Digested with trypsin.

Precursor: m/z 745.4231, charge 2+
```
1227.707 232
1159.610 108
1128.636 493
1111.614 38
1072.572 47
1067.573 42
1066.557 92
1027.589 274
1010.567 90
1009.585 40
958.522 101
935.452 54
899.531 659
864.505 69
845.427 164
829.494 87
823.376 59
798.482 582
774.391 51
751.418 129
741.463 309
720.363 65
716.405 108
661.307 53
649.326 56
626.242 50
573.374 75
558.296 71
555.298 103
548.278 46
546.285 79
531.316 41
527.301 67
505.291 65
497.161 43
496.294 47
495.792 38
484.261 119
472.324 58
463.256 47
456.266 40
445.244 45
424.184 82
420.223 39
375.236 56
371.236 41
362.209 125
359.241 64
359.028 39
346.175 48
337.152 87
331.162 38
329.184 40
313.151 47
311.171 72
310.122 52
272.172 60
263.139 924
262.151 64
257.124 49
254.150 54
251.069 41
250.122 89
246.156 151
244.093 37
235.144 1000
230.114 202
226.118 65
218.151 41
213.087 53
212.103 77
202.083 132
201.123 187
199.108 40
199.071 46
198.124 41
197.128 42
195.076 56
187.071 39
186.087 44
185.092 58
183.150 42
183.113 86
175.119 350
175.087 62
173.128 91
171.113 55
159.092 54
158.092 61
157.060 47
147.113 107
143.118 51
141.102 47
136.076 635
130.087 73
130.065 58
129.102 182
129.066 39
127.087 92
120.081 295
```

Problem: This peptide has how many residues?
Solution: 14 residues.

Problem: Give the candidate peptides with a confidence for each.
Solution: YVVTQTGPATLIAR
How sure: 0.99

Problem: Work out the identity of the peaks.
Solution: 136.076: imm Y, 158.092: y1-NH3, 173.128: int VT-CO, 175.119: y1, 183.113: int VT-H2O, 201.123: int VT, 212.103: int TQ-H2O, 226.118: int GPA, 230.114: int TQ, 235.144: a2, 246.156: y2, 263.139: b2, 311.171: int VTQ-H2O, 313.151: int TQT-H2O, 329.184: int VTQ, 331.162: int TQT, 359.241: y3, 362.209: b3, 371.236: y7 2+, 445.244: b4-H2O, 463.256: b4, 472.324: y4, 505.291: y10-H2O 2+, 573.374: y5, 741.463: y7, 798.482: y8, 899.531: y9, 1009.585: y10-H2O, 1010.567: y10-NH3, 1027.589: y10, 1111.614: y11-NH3, 1128.636: y11, 1227.707: y12